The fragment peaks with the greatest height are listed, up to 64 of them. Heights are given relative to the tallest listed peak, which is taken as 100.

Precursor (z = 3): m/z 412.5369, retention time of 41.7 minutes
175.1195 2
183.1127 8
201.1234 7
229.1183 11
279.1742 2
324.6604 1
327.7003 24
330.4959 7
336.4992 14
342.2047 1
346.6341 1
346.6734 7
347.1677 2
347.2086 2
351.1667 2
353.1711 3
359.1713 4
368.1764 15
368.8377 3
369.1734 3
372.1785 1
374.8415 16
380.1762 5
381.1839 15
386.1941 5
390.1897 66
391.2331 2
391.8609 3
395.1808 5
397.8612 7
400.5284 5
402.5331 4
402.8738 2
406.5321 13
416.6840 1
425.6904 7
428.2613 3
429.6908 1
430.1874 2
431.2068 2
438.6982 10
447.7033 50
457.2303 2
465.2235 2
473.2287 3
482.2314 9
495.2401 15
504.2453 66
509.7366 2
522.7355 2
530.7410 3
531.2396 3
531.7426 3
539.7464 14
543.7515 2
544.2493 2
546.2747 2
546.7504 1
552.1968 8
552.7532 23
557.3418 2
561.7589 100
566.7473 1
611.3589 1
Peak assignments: no assignments
Candidates: not identified
Neutral mass: 1234.589 Da

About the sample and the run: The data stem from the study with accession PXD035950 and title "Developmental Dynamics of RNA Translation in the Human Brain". Sample species: Homo sapiens. The study maps translation in the developing human brain by ribosome profiling and verifies newly predicted microproteins by proteomics. Size-selected, low-molecular-weight proteins from prenatal and adult cortex and from stem cell-derived neurons were analysed by label-free LC-MS/MS. Recorded for this sample: material: cerebral cortex; time: adult. Peptides were generated by digestion with trypsin. The fragmentation method was CID, and the measurements were made on LTQ Orbitrap Velos.